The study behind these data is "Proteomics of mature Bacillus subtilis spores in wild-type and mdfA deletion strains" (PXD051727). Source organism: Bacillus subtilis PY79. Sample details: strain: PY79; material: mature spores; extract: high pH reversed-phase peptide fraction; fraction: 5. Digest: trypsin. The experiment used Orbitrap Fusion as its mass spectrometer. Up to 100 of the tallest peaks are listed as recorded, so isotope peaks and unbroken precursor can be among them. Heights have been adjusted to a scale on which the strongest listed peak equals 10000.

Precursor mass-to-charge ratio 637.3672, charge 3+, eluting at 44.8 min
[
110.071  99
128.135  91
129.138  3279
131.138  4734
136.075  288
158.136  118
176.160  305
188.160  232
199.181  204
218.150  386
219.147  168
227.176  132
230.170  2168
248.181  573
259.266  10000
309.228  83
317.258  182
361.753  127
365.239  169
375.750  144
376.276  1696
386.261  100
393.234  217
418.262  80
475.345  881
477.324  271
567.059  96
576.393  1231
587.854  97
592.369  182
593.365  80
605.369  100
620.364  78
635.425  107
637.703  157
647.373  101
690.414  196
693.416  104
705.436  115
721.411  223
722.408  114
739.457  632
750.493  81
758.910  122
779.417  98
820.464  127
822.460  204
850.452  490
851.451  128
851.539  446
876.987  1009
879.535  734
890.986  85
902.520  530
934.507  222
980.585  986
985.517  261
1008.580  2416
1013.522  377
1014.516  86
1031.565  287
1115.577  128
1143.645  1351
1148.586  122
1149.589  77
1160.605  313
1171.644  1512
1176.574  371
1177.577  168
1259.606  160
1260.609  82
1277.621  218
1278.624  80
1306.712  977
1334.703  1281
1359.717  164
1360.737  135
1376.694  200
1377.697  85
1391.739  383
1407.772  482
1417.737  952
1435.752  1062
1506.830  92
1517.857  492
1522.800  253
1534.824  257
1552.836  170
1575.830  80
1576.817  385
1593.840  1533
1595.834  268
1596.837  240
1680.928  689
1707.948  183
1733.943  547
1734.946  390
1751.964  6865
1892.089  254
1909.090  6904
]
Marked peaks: [(128.135, "reporter ion"), (129.138, "reporter ion"), (131.138, "reporter ion"), (136.075, "immonium Y"), (230.170, "cleaved tag"), (365.239, "a1"), (375.750, "b2(2+)"), (376.276, "y1"), (393.234, "b1"), (475.345, "y2"), (576.393, "y3"), (739.457, "y4"), (750.493, "b2"), (758.910, "b8-18(2+)"), (779.417, "internal-K[TMT6plex]EEY"), (851.539, "a3"), (879.535, "b3"), (902.520, "y5"), (980.585, "a4"), (1008.580, "b4"), (1031.565, "y6"), (1143.645, "a5"), (1160.605, "y7"), (1171.644, "b5"), (1306.712, "a6"), (1334.703, "b6"), (1417.737, "b7-18"), (1435.752, "b7"), (1506.830, "a8"), (1517.857, "y8"), (1534.824, "b8")]
Match: [TMT6plex]-YK[TMT6plex]EEYYTVK[TMT6plex]
Reliability: confident
Mods: a TMT 6/10/11-plex tag on the N-terminus, a TMT 6/10/11-plex tag on K2 and a TMT 6/10/11-plex tag on K9; Monoisotopic mass: 1909.0806 Da; Mass error: -0.4 ppm; Share of listed intensity explained: 43%; Cleavages seen: 8 of 8; From protein: Spore coat protein C (cotC, P07790); Order not shown by the fragments: none